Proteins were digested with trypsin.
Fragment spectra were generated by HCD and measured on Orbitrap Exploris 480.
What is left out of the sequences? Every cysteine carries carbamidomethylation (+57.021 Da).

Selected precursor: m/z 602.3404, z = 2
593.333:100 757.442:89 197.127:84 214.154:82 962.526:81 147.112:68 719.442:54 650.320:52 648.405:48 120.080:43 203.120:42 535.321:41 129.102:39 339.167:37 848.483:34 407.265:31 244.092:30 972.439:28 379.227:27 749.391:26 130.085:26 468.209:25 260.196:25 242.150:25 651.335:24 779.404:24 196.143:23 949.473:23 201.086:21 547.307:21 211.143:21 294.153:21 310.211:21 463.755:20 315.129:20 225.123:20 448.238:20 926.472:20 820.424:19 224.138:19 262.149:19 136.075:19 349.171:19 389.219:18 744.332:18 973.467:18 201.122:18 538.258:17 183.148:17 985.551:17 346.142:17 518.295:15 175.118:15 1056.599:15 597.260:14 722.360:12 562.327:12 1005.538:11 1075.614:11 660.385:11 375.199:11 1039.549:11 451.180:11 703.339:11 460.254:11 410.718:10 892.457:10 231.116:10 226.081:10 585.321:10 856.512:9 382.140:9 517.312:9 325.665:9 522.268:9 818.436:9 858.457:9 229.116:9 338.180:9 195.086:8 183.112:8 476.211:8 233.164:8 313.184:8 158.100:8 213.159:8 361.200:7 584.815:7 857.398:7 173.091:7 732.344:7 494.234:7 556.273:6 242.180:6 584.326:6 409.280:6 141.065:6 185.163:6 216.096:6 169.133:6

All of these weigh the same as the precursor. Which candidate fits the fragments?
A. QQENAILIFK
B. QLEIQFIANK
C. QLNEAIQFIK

The answer is C.

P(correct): 99%
Peak identities: immonium F = 120.080; y1-H2O = 129.102; y1-NH3 = 130.085; y1 = 147.112; int(EA-CO) = 173.091; int(EA) = 201.086; a2 = 214.154; int(NE-CO) = 216.096; b2-H2O = 224.138; b2-NH3 = 225.123; int(NE-H2O) = 226.081; b2 = 242.150; int(NE) = 244.092; y2 = 260.196; int(AIQ) = 313.184; int(NEA) = 315.129; b3-H2O = 338.180; b3-NH3 = 339.167; int(IQF) = 389.219; y3 = 407.265; int(AIQF) = 460.254; b4-NH3 = 468.209; y4-H2O = 517.312; y4-NH3 = 518.295; y4 = 535.321; b5-H2O = 538.258; b5 = 556.273; precursor-H2O(2+) = 593.333; y5 = 648.405; b6-H2O = 651.335; y6 = 719.442; b7-H2O = 779.404; y7 = 848.483; b8-H2O = 926.472; y8 = 962.526; b9-H2O = 1039.549; y9 = 1075.614